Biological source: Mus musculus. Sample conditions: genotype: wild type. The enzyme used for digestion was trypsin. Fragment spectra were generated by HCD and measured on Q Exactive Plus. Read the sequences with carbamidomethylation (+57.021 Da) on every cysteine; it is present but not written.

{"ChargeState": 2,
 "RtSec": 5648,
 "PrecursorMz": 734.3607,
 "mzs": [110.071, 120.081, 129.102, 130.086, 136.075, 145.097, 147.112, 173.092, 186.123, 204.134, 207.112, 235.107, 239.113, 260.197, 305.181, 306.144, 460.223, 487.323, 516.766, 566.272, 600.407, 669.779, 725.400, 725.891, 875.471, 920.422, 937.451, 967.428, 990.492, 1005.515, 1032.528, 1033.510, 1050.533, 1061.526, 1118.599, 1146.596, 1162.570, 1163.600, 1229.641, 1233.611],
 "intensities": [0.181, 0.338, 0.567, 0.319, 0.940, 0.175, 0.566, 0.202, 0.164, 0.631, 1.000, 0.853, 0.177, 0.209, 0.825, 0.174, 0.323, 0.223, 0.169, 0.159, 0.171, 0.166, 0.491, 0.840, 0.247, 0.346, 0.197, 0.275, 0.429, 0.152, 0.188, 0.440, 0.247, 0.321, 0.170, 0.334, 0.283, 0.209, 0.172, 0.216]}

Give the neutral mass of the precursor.
(m/z − 1.00728) × 2 = 1466.707 Da.

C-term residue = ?
K, that is, lysine.

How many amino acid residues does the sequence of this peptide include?
Residues: 14.

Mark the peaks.
m/z 147.112: y1+ +K
m/z 260.197: y2+ +L
m/z 487.323: y5+ +GAV
m/z 600.407: y6+ +L
m/z 875.471: y8+ +CD
m/z 990.492: y9+ +D
m/z 1061.526: y10+ +A
m/z 1162.570: y11+ +T
m/z 1233.611: y12+ +A
m/z 235.107: b2+ +AY
m/z 306.144: b3+ +A
m/z 129.102: y1-H2O+
m/z 130.086: y1-NH3+
m/z 460.223: b5-H2O+
m/z 207.112: a2+
m/z 145.097: AT-CO internal
m/z 173.092: AT internal
m/z 136.075: immonium Y

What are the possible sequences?
1. AYATADCDLGAVLK, probability 99%

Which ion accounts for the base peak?
mz=207.112; ion=a2+; description=the first 2 residues (AY), charge 1+, minus CO

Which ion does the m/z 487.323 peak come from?
m/z: 487.323 | Ion: y5+ | Description: the last 5 residues (GAVLK), charge 1+

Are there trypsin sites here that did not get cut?
Count: 0.